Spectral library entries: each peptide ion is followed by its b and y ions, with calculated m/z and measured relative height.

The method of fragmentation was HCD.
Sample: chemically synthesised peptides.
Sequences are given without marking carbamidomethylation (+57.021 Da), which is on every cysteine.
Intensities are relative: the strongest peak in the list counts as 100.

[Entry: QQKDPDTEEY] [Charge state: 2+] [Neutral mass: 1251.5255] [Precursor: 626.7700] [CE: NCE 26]
      M/Z Abundance       ion
  182.081       100        y1
  257.124        16        b2
  311.124        35        y2
  385.219         1        b3
  407.190         3      b7++
  471.712        23      b8++
  500.246        10        b4
  536.233        68      b9++
  541.214         9        y4
  562.741         6      y9++
  712.326        11        b6
  753.294        29        y6
  813.374        10        b7
  868.321         8        y7
  942.416        38        b8
  996.416        35        y8
 1071.459        19        b9
 1124.474         5        y9
$$$$

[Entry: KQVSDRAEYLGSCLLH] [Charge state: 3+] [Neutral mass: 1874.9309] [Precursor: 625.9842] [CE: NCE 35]
      M/Z Abundance       ion
  156.077       100        y1
  257.161         3        b2
  269.161        17        y2
  356.229         3        b3
  382.245         2        y3
  457.738         3      b8++
  539.270         4      b9++
  542.276         1        y4
  595.812         4     b10++
  624.323         3     b11++
  629.308         2        y5
  659.832         3     y11++
  667.839         4     b12++
  686.329         6        y6
  747.854         5     b13++
  760.862         5     y13++
  799.413         2        y7
  804.396         3     b14++
  810.396        13     y14++
  874.425         9     y15++
  914.469         2        b8
  962.476         1        y8
 1077.532         2        b9
$$$$

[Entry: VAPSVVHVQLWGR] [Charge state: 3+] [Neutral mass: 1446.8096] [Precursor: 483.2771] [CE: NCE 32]
      M/Z Abundance       ion
  171.113        35        b2
  175.119         5        y1
  232.140        11        y2
  330.185         1      y5++
  355.198         1        b4
  379.719         3      y6++
  395.235         2      b8++
  418.220        25        y3
  448.248        58      y7++
  497.783        31      y8++
  531.304        34        y4
  547.317        23      y9++
  590.833       100     y10++
  639.359        74     y11++
  659.362        66        y5
  674.878         8     y12++
  758.431        56        y6
  895.490        66        y7
  994.558        25        y8
 1093.626         3        y9
 1180.659         5       y10
$$$$

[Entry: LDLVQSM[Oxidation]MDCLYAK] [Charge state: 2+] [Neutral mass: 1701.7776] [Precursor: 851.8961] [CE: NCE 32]
      M/Z Abundance       ion
  147.113        16        y1
  218.150        24        y2
  229.118        62        b2
  342.202       100        b3
  381.213        27        y3
  441.271        14        b4
  494.297        10        y4
  631.764         3     y10++
  654.328        25        y5
  681.299         3     y11++
  769.355        16        y6
  803.397         2        b7
  900.395        20        y7
 1047.431        12        y8
 1134.463        47        y9
 1262.521        28       y10
 1361.590        10       y11
$$$$

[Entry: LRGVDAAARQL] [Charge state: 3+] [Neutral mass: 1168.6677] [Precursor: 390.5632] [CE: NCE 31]
      M/Z Abundance       ion
  132.102        11        y1
  260.160         2        y2
  270.192         6        b2
  271.158         5      b5++
  279.672         2      y5++
  306.677         3      b6++
  327.214         6        b3
  416.262        20        y3
  426.282        12        b4
  455.764        10      b9++
  487.299       100        y4
  519.794         8     b10++
  541.309        81        b5
  558.336        50        y5
  612.346        51        b6
  629.373        10        y6
  683.383         7        b7
$$$$

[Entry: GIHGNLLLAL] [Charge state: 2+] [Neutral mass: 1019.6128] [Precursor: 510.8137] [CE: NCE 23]
      M/Z Abundance       ion
  132.102        25        y1
  203.139        72        y2
  316.223         9        y3
  353.206        16      b7++
  409.748        35      b8++
  445.266        27      b9++
  592.320        12        b6
  705.404        62        b7
  818.488       100        b8
  889.525        46        b9
$$$$

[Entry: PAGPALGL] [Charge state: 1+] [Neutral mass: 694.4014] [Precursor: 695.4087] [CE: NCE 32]
      M/Z Abundance       ion
  169.097        24        b2
  189.123         3        y2
  226.119        68        b3
  302.207        14        y3
  323.171         8        b4
  394.208       100        b5
  470.297        44        y5
  507.293        99        b6
  527.319        34        y6
  564.314        20        b7
  598.356         6        y7
$$$$

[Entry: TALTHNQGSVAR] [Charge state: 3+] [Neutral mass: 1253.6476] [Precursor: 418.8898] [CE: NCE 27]
      M/Z Abundance       ion
  173.092        37        b2
  175.119         5        y1
  246.156         5        y2
  286.176         2        b3
  345.224         5        y3
  432.257         8        y4
  434.723        70      y8++
  485.247        53      y9++
  489.278        23        y5
  524.283         5        b5
  541.789       100     y10++
  577.307        49     y11++
  617.337        13        y6
  731.379        32        y7
  868.438         7        y8
  969.486         2        y9
$$$$

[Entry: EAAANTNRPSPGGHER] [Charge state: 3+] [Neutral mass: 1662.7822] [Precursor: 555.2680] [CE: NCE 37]
      M/Z Abundance       ion
  175.119        25        y1
  201.087        21        b2
  221.114         1      y3++
  249.625         2      y4++
  272.124         8        b3
  304.162         4        y2
  326.662        13      y6++
  418.704         1      y8++
  441.220         3        y3
  496.755        11      y9++
  498.242         4        y4
  553.776        24     y10++
  555.263        17        y5
  604.300        60     y11++
  652.316        42        y6
  661.321       100     y12++
  696.840        72     y13++
  732.359        76     y14++
  739.348         5        y7
  767.877        11     y15++
  836.401        41        y8
$$$$

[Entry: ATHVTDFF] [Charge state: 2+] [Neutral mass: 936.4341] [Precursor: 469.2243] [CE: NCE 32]
      M/Z Abundance       ion
  166.086       100        y1
  310.151        41        b3
  313.155         8        y2
  409.219        25        b4
  510.267         8        b5
  625.294        47        b6
  772.362        13        b7
$$$$

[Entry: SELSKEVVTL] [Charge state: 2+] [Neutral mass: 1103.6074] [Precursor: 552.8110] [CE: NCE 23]
      M/Z Abundance       ion
  132.102        27        y1
  217.082        47        b2
  233.150       100        y2
  330.166        11        b3
  332.218         6        y3
  387.206         2      b7++
  417.198         3        b4
  436.740         7      b8++
  444.774         4      y8++
  487.264        27      b9++
  545.293         2        b5
  674.336         4        b6
  688.424         5        y6
  773.404        30        b7
  775.456        23        y7
  872.472        93        b8
  888.540        43        y8
  973.520        32        b9
$$$$

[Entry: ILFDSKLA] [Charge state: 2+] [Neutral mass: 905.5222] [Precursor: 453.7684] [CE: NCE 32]
      M/Z Abundance       ion
  203.139         8        y2
  227.175        80        b2
  331.234        29        y3
  340.684         5      y6++
  374.244         4        b3
  397.226         2      y7++
  418.266        58        y4
  489.271         1        b4
  533.293        42        y5
  680.361       100        y6
  704.398        28        b6
  793.445        27        y7
$$$$

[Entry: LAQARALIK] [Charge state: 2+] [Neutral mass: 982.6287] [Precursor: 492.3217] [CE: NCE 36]
      M/Z Abundance       ion
  147.113        62        y1
  185.128        25        b2
  260.197        15        y2
  306.185         7      b6++
  400.261        11      y7++
  435.780        21      y8++
  540.325        19        b5
  600.419         3        y5
  611.362        41        b6
  671.456        31        y6
  724.446       100        b7
  799.515        59        y7
  837.531        36        b8
  870.552        56        y8
$$$$